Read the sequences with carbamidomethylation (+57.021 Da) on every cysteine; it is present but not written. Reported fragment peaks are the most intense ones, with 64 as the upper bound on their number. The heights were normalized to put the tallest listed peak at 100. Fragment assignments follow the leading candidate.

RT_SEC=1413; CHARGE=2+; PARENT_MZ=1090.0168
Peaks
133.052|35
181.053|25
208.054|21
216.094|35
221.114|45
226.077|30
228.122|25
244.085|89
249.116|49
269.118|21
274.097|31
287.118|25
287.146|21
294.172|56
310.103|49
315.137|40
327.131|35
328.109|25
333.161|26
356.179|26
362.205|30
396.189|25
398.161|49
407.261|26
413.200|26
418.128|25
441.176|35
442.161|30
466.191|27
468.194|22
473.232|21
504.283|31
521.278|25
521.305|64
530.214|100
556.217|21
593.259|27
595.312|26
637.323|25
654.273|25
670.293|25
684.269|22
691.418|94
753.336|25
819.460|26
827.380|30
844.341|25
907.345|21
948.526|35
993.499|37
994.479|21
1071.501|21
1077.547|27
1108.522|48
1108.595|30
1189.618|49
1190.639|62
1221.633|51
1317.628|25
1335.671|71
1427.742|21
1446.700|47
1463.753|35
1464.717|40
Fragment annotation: y3 = 407.26 | y4 = 521.31 | y6 = 691.42 | y7 = 819.46 | y8 = 948.53 | y10 = 1221.63 | y11 = 1335.67 | y12 = 1463.75 | b5 = 530.21 | b9 = 1071.50 | y4-NH3 = 504.28 | y12-NH3 = 1446.70 | b3-H2O = 327.13 | b3-NH3 = 328.11 | b4-H2O = 441.18 | b4-NH3 = 442.16 | a2 = 216.09
Sequence: DQTNAWQNLCEQGLNLFK
Conf.: very strong, 99%
Other candidates: none
Mods: only the fixed ones
Monoisotopic mass: 2178.0164 Da
Share of listed intensity explained: 34%
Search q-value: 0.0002
Measured neutral mass: 2178.019 Da
Order not fixed by the main ion series: D1-A5, G13-L14, L16-K18

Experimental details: Proteins were digested with trypsin.